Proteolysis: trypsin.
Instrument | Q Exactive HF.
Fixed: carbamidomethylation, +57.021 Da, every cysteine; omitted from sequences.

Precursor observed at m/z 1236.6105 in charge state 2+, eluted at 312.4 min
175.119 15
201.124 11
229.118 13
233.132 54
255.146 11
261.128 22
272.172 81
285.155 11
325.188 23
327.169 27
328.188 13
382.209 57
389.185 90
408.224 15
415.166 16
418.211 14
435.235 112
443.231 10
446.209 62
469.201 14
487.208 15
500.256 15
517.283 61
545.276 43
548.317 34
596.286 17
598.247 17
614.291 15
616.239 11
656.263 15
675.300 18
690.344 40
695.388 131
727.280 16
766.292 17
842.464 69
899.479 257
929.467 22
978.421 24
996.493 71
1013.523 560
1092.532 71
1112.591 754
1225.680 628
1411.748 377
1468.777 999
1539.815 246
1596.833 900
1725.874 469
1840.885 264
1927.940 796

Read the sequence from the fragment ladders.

Neutral precursor mass: 2471.206 Da, from m/z 1236.6105 at charge 2+.

y ladder, starting at 19.018 for water plus a proton, read from the C-terminus:
y1 175.119: +156.101 = R
y2 272.172: +97.053 = P
y3 435.235: +163.063 = Y
y4 548.317: +113.082 = L/I
y5 695.388: +147.071 = F
y6 842.464: +147.076 = F
y7 899.479: +57.015 = G
y8 1013.523: +114.044 = N
y9 1112.591: +99.068 = V
y10 1225.680: +113.089 = L/I
y11 1411.748: +186.068 = W
y12 1468.777: +57.029 = G
y13 1539.815: +71.038 = A
y14 1596.833: +57.018 = G
y15 1725.874: +129.041 = E
y17 1927.940: +202.066 = a gap (could be A + M, or D + S, in either order)
From the last y ion up to MH+: 544.27 = a stretch of undetermined residues

The b ions, taken from the N-terminus, build up from a proton (1.007):
b2 261.128: +260.121 = a gap (could be L/I + M(+15.99), or P + Y, in either order)
b3 389.185: +128.057 = Q
b4 446.209: +57.024 = G
b5 545.276: +99.067 = V

Together the steps give [gap 260.121]QGV[gap 202.066]EGAGWLVNGFFLYPR, with each open stretch written as its mass. L = Leu or Ile.

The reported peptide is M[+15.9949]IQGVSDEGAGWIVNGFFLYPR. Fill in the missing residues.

260.121: M[+15.9949]I, 260.119 by calculation
202.066: SD, 202.059 by calculation
Whole peptide: calculated 2471.194 Da, measured 2471.206.

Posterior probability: 99%
Assigned peaks:
1468.777,y12
1596.833,y14
1927.940,y17
1112.591,y9
1225.680,y10
1013.523,y8
1725.874,y15
1411.748,y11
899.479,y7
1539.815,y13
695.388,y5
435.235,y3
389.185,b3
272.172,y2
996.493,y8-NH3
842.464,y6
446.209,b4
517.283,a5
382.209,b4-CH4SO
233.132,a2
545.276,b5
548.317,y4
325.188,b3-CH4SO
261.128,b2
614.291,b6-H2O
175.119,y1
418.211,y3-NH3
255.146,y2-NH3
285.155,int QGV